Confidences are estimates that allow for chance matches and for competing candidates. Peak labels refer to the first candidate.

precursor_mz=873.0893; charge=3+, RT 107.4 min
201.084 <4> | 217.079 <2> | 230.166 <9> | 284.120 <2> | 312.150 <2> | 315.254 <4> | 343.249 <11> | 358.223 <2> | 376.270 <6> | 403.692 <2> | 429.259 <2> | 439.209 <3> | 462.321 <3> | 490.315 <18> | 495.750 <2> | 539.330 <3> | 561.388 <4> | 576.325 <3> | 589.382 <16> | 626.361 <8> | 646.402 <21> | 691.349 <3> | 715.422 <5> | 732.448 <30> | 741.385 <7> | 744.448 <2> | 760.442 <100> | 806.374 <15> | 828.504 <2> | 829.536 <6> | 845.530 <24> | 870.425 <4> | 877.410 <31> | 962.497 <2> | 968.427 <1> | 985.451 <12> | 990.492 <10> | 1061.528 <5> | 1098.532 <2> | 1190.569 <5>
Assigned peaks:
cleaved tag 230.166
b1 358.223
y1 376.270
b2 429.259
y2 539.330
b3 576.325
y3 626.361
b4 691.349
y4 741.385
b5 806.374
y5 870.425
b6 877.410
a7 962.497
y6-NH3 968.427
y6 985.451
b7 990.492
b8 1061.528
y7 1098.532
b9 1190.569
Possible peptides:
  [TMT6plex]-QAFDDAIAELDTLN[Deamidated]EDSYK[TMT6plex] [0.99]
PTMs: a TMT 6/10/11-plex tag on the N-terminus, deamidation on N14 and a TMT 6/10/11-plex tag on K19
Elemental formula: C109[13C]8H179N23[15N]2O42
Mass error: -14.8 ppm
Matched intensity: 34%
Cleavages seen: 16 of 18
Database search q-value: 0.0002
Protein match: 14-3-3 protein eta (Ywhah, P68510)
Residues: 199-217
Taxon: Mus musculus
Neutral mass: 2616.246 Da
Stretches of unproven order: L10-T12

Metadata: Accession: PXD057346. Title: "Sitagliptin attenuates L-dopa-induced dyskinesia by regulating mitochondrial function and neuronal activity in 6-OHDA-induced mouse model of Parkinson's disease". The sample originates from Mus musculus. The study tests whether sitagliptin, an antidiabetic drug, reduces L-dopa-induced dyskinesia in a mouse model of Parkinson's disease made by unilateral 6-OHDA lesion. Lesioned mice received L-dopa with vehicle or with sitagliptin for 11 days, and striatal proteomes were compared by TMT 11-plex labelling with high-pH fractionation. The sample: run type: fraction series; material: striatum; mixed conditions: vehicle + L-dopa and sitagliptin + L-dopa; fraction: fraction 01. Digestion was done with trypsin. How were the spectra acquired? On Orbitrap Exploris 240, using HCD.